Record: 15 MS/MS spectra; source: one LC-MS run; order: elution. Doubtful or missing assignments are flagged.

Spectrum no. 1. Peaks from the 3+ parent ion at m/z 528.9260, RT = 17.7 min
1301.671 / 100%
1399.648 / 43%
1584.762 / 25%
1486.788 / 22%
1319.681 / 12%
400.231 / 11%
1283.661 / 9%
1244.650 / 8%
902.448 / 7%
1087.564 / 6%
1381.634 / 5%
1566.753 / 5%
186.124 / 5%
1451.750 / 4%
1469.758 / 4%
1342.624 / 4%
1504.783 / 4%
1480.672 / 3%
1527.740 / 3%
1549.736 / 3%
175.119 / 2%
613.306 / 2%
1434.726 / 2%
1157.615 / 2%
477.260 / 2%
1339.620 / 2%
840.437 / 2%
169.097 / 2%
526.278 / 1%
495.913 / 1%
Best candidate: GKGSFRGGLSAS(+79.97)PQR, 70%; else GKGSFRGGLS(+79.97)ASPQR, 15%
Same sequence; the site is what is uncertain.
Protein match: Myelin basic protein (LOC113116491, A0A6P6R4S4)
Fragment matches (first sequence): b2-NH3+ (169.097), y1+ (175.119), b2+ (186.124), y3+ (400.231), b12-H3PO4+ (1087.564), y11-H3PO4+ (1157.615), y12-H3PO4+ (1244.650), y13-H3PO4+ (1301.671), y12+ (1342.624), y13-H2O+ (1381.634), y13+ (1399.648), y14+ (1527.740), precursor+ (1584.762)

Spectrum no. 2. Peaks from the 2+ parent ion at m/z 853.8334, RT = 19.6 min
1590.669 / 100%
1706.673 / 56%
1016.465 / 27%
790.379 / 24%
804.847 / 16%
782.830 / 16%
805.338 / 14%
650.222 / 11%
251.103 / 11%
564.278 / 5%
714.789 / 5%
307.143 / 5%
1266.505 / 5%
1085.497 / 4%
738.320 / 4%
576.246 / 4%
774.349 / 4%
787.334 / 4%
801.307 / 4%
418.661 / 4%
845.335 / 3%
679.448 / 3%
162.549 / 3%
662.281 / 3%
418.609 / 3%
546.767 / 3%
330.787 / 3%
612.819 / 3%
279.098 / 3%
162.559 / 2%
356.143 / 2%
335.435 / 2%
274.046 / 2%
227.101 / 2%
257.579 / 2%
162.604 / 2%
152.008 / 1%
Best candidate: DYSGTS(+79.97)PEPEKEC(+57.02)K, 80%
Fragment matches: a2+ (251.103), b2+ (279.098), y2+ (307.143), int(EPE) (356.143), y4+ (564.278), y11-H2O++ (662.281), y12++ (714.789), y6+ (790.379), precursor-H3PO4++ (804.847), precursor-NH3++ (845.335), y8+ (1016.465), y9-H3PO4+ (1085.497), y10-H2O+ (1266.505)

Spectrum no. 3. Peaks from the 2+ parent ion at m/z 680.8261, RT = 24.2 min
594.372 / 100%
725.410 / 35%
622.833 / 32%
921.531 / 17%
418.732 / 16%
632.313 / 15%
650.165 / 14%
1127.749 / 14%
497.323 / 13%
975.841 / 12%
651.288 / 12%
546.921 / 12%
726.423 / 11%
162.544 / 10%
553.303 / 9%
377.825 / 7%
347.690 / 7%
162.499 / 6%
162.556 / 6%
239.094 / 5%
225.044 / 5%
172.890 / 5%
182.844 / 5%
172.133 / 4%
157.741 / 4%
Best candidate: GTS(+79.97)NPVMPPPRK, 50%; else GT(+79.97)SNPVMPPPRK, 35%
Same sequence; the site is what is uncertain.
Fragment matches (first sequence): y4+ (497.323), y5+ (594.372), y6+ (725.410), y8+ (921.531)

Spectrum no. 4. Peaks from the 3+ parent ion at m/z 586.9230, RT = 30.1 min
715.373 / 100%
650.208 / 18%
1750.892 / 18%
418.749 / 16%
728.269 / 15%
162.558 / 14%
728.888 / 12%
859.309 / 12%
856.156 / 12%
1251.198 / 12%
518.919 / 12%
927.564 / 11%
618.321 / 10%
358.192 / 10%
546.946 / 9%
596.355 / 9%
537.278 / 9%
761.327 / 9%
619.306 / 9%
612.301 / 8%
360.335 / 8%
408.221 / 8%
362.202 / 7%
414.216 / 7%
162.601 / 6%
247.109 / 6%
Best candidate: KSMS(+79.97)VDMGQPSQANAK, 50%; else KS(+79.97)MSVDMGQPSQANAK, 40%
Same sequence; the site is what is uncertain.
Protein match: Neurofibromin (LOC113058674, A0A6P6LGG9)
Fragment matches (first sequence): y7++ (358.192), y6+ (618.321), y7+ (715.373), b6+ (728.269), b7-H3PO4+ (761.327), b7+ (859.309)

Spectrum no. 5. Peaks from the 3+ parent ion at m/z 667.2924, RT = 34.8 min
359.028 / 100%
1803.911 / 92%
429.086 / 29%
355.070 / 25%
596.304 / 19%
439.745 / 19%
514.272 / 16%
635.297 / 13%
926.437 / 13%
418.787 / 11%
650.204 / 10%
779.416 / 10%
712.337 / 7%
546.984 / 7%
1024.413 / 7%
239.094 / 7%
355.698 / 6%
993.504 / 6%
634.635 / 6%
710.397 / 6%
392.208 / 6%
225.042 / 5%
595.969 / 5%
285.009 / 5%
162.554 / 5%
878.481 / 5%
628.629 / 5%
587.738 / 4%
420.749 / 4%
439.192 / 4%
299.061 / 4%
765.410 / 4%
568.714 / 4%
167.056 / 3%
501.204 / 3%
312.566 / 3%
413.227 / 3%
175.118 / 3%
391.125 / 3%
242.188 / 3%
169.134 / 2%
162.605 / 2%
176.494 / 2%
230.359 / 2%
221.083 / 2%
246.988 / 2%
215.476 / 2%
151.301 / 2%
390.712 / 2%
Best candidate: ERATANS(+79.97)VDVS(+79.97)PVTTHR, 60%; else ERAT(+79.97)ANSVDVS(+79.97)PVTTHR, 40%
Same sequence; the site is what is uncertain.
Protein match: Drebrin (dbn1, A0A6P6IUM6)
Fragment matches (first sequence): y1+ (175.118), y6++ (355.698), y3+ (413.227), y7++ (439.192), y8-H3PO4++ (439.745), y4+ (514.272), y5-NH3+ (596.304), precursor-H3PO4+++ (634.635), y6+ (710.397), b7-H3PO4+ (712.337), y7-H3PO4+ (779.416), y8-H3PO4+ (878.481), b9-H3PO4+ (926.437), y9-H3PO4+ (993.504), b9+ (1024.413)

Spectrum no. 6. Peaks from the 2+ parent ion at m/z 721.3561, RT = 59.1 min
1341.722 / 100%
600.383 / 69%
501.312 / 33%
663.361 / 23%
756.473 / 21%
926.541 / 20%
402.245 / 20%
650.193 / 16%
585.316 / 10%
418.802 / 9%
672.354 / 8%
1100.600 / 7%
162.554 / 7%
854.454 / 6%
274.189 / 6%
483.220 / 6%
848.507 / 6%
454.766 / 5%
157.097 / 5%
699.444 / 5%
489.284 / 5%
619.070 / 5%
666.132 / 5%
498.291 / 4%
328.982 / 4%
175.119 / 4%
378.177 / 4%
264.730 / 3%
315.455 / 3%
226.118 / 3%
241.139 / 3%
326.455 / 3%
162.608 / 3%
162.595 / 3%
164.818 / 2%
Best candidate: GVSSSTS(+79.97)GVVVQVR, 45%; else GVSSST(+79.97)SGVVVQVR, 45%; else GVSSS(+79.97)TSGVVVQVR, 5%
Same sequence; the site is what is uncertain.
Fragment matches (first sequence): b2+ (157.097), y1+ (175.119), b3-H2O+ (226.118), y2+ (274.189), y3+ (402.245), y4+ (501.312), y5+ (600.383), y6+ (699.444), y7+ (756.473), y9-H3PO4+ (926.541), y11-H3PO4+ (1100.600)

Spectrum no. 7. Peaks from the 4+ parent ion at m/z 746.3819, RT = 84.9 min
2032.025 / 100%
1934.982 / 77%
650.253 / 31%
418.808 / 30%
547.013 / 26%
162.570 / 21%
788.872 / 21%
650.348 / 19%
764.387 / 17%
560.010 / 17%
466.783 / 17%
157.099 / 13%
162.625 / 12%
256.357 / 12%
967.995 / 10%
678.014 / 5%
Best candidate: SPPVAESPVSPPEGPPTTRS(+79.97)PPTHLLVR, 40%; else SPPVAESPVSPPEGPPT(+79.97)TRSPPTHLLVR, 5%; else SPPVAESPVSPPEGPPTT(+79.97)RSPPTHLLVR, 5%
Same sequence; the site is what is uncertain.
Fragment matches (first sequence): a2+ (157.099), y8++ (466.783), y18+++ (678.014), y17++ (967.995), y17+ (1934.982), y18+ (2032.025)

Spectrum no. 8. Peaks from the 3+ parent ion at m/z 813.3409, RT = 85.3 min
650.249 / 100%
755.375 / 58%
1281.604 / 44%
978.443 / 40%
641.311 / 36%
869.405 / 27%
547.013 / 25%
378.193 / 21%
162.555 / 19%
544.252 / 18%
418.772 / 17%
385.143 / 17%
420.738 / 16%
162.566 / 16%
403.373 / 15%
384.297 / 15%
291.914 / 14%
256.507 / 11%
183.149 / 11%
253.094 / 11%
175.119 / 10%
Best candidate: NSNS(+79.97)PISMDMPLSDNPSTSAHR, 40%; else NS(+79.97)NSPISMDMPLSDNPSTSAHR, 20%
Same sequence; the site is what is uncertain.
Fragment matches (first sequence): y1+ (175.119), y7++ (378.193), b4-H3PO4+ (385.143), y12++ (641.311), y7+ (755.375), y8+ (869.405), y18++ (978.443), y12+ (1281.604)

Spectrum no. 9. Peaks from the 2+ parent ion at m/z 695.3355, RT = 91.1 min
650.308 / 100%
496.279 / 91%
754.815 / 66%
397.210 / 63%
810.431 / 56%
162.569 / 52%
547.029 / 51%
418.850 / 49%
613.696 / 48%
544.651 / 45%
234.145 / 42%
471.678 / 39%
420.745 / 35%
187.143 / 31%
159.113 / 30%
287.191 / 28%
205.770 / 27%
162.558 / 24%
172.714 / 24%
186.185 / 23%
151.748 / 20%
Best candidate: VS(+79.97)VDSNLVVYSK, 60%; else VSVDS(+79.97)NLVVYSK, 30%
Same sequence; the site is what is uncertain.
Fragment matches (first sequence): y2+ (234.145), y3+ (397.210), y4+ (496.279)

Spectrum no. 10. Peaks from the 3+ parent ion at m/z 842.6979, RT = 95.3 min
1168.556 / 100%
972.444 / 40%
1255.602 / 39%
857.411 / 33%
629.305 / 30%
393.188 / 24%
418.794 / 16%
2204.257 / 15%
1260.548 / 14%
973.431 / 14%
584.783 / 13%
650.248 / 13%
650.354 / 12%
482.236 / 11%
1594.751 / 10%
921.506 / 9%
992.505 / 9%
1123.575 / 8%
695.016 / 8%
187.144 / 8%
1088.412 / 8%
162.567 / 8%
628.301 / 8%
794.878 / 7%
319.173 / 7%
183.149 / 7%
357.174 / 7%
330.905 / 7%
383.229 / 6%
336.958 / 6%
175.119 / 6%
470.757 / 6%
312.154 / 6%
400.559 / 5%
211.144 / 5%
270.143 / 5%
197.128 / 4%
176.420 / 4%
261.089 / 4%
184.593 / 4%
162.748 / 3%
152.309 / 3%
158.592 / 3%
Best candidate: RKS(+79.97)IDDSEMESPVDEVFYSGR, 40%; else RKSIDDS(+79.97)EMESPVDEVFYSGR, 40%; else RKSIDDSEMES(+79.97)PVDEVFYSGR, 10%
Same sequence; the site is what is uncertain.
Fragment matches (first sequence): y1+ (175.119), int(PV) (197.128), int(EM) (261.089), int(PVD) (312.154), y3+ (319.173), y4+ (482.236), y10++ (584.783), y11++ (628.301), y5+ (629.305), y7+ (857.411), y8+ (972.444), y10+ (1168.556), y11+ (1255.602), b11-H3PO4+ (1260.548)

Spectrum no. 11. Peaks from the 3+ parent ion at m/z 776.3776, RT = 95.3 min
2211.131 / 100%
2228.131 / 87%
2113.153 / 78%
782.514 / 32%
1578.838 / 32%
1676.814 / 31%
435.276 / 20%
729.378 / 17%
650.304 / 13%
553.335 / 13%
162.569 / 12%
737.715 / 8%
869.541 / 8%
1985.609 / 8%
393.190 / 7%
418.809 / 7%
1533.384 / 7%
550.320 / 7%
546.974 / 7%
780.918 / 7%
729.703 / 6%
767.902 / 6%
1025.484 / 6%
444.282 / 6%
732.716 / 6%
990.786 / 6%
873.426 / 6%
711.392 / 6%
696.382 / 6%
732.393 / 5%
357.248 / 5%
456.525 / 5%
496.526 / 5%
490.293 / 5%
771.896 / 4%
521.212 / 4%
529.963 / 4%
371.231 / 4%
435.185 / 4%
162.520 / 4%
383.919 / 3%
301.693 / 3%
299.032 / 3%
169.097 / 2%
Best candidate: KLEIS(+79.97)PPTS(+79.97)DTESPLKSPLK, 60%; else KLEIS(+79.97)PPT(+79.97)SDTESPLKSPLK, 25%
Same sequence; the site is what is uncertain.
Protein match: Protein AHNAK2-like isoform X1 (LOC113112976, A0A6P6QMW3)
Fragment matches (first sequence): y3+ (357.248), b3+ (371.231), y8++ (435.276), y4+ (444.282), y10++ (550.320), b5-H3PO4+ (553.335), y7+ (782.514), y8+ (869.541), y16-H3PO4++ (873.426), y15-H3PO4+ (1578.838), y15+ (1676.814)

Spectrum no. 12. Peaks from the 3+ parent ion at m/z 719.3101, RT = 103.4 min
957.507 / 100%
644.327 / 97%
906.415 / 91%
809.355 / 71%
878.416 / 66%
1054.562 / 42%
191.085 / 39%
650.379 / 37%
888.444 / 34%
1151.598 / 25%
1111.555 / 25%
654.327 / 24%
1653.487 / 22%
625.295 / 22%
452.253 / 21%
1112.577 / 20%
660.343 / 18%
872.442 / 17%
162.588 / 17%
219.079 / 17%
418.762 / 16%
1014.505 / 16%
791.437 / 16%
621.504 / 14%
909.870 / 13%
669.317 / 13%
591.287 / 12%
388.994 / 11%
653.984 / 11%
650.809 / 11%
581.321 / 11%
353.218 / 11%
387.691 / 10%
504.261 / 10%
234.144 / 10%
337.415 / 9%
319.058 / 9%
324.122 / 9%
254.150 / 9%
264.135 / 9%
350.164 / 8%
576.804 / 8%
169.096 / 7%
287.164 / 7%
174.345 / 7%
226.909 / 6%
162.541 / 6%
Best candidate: SMSPHSIS(+79.97)PPPS(+79.97)PEIFASK, 45%; else SMS(+79.97)PHSISPPPS(+79.97)PEIFASK, 30%; else SMSPHS(+79.97)ISPPPS(+79.97)PEIFASK, 10%
Same sequence; the site is what is uncertain.
Protein match: Dematin-like isoform X1 (LOC113098782, A0A6P6PGW2)
Fragment matches (first sequence): a2+ (191.085), b2+ (219.079), y2+ (234.144), y4+ (452.253), y11++ (625.295), b8-H3PO4+ (809.355), b9-H3PO4+ (906.415), y9-H3PO4+ (957.507), y10-H3PO4+ (1054.562), y11-H3PO4+ (1151.598)

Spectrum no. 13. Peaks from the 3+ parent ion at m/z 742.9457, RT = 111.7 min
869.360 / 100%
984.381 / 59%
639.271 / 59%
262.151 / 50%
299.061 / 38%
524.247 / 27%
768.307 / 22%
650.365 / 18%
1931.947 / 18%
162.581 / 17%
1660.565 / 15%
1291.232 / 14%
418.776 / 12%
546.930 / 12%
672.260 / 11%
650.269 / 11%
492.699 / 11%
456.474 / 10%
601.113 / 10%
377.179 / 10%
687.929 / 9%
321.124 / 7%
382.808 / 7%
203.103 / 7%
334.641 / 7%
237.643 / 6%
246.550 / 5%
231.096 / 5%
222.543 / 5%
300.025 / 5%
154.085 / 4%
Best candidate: T(+79.97)PEELDDSDFETEDFDSR, 75%; else TPEELDDS(+79.97)DFETEDFDSR, 10%
Same sequence; the site is what is uncertain.
Fragment matches (first sequence): int(ET-CO) (203.103), int(ET) (231.096), y2+ (262.151), y3+ (377.179), y4+ (524.247), y5+ (639.271), y6+ (768.307), y7+ (869.360), b9-H3PO4+ (984.381)

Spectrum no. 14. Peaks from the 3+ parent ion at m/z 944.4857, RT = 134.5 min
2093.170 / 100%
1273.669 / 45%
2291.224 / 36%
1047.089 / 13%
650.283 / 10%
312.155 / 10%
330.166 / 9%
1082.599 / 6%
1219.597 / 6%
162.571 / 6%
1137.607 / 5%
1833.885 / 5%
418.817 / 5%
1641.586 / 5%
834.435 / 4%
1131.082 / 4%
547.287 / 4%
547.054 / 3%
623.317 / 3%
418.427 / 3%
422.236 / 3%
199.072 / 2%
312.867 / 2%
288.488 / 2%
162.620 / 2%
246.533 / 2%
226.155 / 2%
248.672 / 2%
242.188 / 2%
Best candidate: ESLLES(+79.97)PPGVEVLKPAASISSISQANK, 85%; else ES(+79.97)LLESPPGVEVLKPAASISSISQANK, 5%
Same sequence; the site is what is uncertain.
Calculated mass: 2830.4365 Da
Error: -0.4 ppm
Residues the ladder does not order: E1-L3, L4-S6, P7-K14, P15-I19, S20-I22, S23-K27
Fragment matches (first sequence): b2-H2O+ (199.072), int(KP) (226.155), int(LK) (242.188), b3-H2O+ (312.155), b3+ (330.166), y5+ (547.287), y8+ (834.435), y21++ (1047.089), y13+ (1273.669), y21+ (2093.170), y23-H3PO4+ (2291.224)

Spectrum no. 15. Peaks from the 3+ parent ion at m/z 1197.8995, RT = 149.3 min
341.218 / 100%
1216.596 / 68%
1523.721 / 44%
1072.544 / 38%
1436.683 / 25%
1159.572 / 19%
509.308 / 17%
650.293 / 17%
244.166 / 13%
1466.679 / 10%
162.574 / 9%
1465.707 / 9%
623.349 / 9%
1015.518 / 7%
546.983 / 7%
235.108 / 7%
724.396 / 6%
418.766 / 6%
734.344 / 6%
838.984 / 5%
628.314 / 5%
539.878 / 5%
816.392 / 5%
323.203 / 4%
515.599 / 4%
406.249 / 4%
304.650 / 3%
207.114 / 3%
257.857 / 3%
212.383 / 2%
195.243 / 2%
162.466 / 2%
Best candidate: AYLGPGSTS(+79.97)PVELITNSTSISGYGSGYQTNPAPPK, 60%; else AYLGPGS(+79.97)TSPVELITNSTSISGYGSGYQTNPAPPK, 15%; else AYLGPGST(+79.97)SPVELITNSTSISGYGSGYQTNPAPPK, 5%
Same sequence; the site is what is uncertain.
Fragment matches (first sequence): a2+ (207.114), b2+ (235.108), y2+ (244.166), y3+ (341.218), y5+ (509.308), y6+ (623.349), b7-H2O+ (628.314), y7+ (724.396), b9-H3PO4+ (816.392), y9+ (1015.518), y10+ (1072.544), y11+ (1159.572), y12+ (1216.596), y14+ (1436.683), b14+ (1465.707), y15+ (1523.721)

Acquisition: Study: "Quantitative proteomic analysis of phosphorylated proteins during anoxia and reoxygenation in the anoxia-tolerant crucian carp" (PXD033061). The biological material was derived from Carassius carassius. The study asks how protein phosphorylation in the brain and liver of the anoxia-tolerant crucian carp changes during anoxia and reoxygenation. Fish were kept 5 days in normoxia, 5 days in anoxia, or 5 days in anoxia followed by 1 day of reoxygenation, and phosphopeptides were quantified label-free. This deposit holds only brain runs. The sample: material: brain; extract: phosphopeptides (TiO2 enrichment). enzyme=trypsin. The spectra were recorded on Q Exactive.